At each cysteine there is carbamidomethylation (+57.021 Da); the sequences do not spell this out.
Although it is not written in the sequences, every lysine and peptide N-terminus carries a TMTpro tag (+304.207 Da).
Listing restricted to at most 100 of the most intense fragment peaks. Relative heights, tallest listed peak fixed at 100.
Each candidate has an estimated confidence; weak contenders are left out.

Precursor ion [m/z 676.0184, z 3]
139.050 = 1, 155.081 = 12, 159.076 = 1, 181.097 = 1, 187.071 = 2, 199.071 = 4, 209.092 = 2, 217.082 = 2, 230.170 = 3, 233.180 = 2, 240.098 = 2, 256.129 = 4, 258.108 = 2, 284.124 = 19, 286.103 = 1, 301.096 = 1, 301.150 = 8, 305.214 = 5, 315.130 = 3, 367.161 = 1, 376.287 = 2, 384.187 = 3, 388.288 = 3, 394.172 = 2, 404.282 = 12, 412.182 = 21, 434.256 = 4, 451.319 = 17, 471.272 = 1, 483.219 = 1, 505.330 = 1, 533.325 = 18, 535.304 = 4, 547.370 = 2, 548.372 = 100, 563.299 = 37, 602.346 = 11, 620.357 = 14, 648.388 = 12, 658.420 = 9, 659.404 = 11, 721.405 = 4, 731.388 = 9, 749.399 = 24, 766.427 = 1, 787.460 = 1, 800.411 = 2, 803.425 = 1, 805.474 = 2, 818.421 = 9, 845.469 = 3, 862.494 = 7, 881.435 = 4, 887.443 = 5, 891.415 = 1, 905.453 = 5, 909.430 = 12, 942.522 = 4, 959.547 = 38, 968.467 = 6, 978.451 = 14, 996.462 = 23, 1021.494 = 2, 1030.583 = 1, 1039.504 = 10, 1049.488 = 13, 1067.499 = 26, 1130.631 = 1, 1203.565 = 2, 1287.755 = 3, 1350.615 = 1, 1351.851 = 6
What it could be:
  VESECSAPGEQPK, probability 0.99
Elemental formula: C73[13C]14H142N18[15N]4O30S; Error: -0.0 ppm; Bonds covered: 12 of 12; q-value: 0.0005; From protein: Sodium bicarbonate cotransporter 3 (Slc4a7, Q9R1N3); Residues: 993-1005; Species: Rattus norvegicus; Measured neutral mass: 2025.033 Da; Order not fixed by the main ion series: none
Peaks accounted for: 451.319 (y1); 548.372 (y2); 805.474 (y4); 862.494 (y5); 959.547 (y6); 1030.583 (y7); 404.282 (b1); 533.325 (b2); 620.357 (b3); 749.399 (b4); 909.430 (b5); 996.462 (b6); 1067.499 (b7); 1350.615 (b10); 658.420 (y3-H2O); 659.404 (y3-NH3); 787.460 (y4-H2O); 845.469 (y5-NH3); 942.522 (y6-NH3); 471.272 (y6-H2O++); 602.346 (b3-H2O); 731.388 (b4-H2O); 891.415 (b5-H2O); 978.451 (b6-H2O); 1049.488 (b7-H2O); 1203.565 (b9-H2O); 376.287 (a1); 505.330 (a2); 721.405 (a4); 881.435 (a5); 968.467 (a6); 1039.504 (a7); 155.081 (int PG); 159.076 (int SA); 187.071 (int GE); 199.071 (int ES-H2O); 217.082 (int ES); 240.098 (int EQ-H2O); 256.129 (int SAP); 258.108 (int EQ); 284.124 (int PGE); 315.130 (int GEQ); 412.182 (int PGEQ); 305.214 (whole tag)

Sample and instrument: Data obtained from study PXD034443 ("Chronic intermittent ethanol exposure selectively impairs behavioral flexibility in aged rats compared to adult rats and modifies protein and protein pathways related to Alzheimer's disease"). The sample was obtained from Rattus norvegicus. Sample details: material: hippocampus; time: aged (70 weeks old at start); tmt mix: ethanol gavage and water gavage rats; fraction: 13. Protease for the digest: trypsin. The spectra were recorded on Q Exactive HF.